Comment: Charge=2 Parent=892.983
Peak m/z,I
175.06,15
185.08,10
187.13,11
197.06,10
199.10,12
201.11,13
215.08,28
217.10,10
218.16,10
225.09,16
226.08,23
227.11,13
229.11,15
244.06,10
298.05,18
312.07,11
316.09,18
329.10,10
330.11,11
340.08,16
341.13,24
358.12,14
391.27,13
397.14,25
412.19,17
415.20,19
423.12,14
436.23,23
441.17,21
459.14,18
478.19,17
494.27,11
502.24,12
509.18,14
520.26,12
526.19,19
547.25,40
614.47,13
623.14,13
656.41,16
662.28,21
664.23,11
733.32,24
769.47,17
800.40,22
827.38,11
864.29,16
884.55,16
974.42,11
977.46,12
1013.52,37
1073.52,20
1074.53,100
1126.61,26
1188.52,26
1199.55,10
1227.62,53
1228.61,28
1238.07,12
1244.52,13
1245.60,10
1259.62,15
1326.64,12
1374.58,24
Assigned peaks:
391.27 y3 +HVK(+8.01)
520.26 y4 +E
656.41 y5 +K(+8.01)
769.47 y6 +I
1013.52 y8 +ED
1126.61 y9 +L
1227.62 y10 +T
614.47 y10^2
1326.64 y11 +V
358.12 b3 +ELD
459.14 b4 +T
502.24 y4-H2O
225.09 b2-H2O
340.08 b3-H2O
441.17 b4-H2O
215.08 a2
330.11 a3
1228.61 y10 isotope
Best match: ELDTVTLEDIK(+8.01)EHVK(+8.01)
Match confidence: firm
Other contenders: n/a
Modified residues: a heavy SILAC label on K11 and a heavy SILAC label on K15
Chemical formula: C65[13C]12H129N15[15N]4O28
Matched intensity: 31%
Backbone bonds with an ion: 9 of 14
From protein: 26S proteasome non-ATPase regulatory subunit 3 (PSMD3, O43242)
Species: Homo sapiens
Order taken from the database: E1-D3, E8-D9, H13-K15

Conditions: The sample analysed here came from Homo sapiens. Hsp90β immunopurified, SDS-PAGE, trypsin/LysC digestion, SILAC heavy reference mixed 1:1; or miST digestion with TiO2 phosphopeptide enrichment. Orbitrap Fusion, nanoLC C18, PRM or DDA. Mass spectrometer used: Orbitrap Fusion. MS2 resolution: low (0.5 m/z tolerance).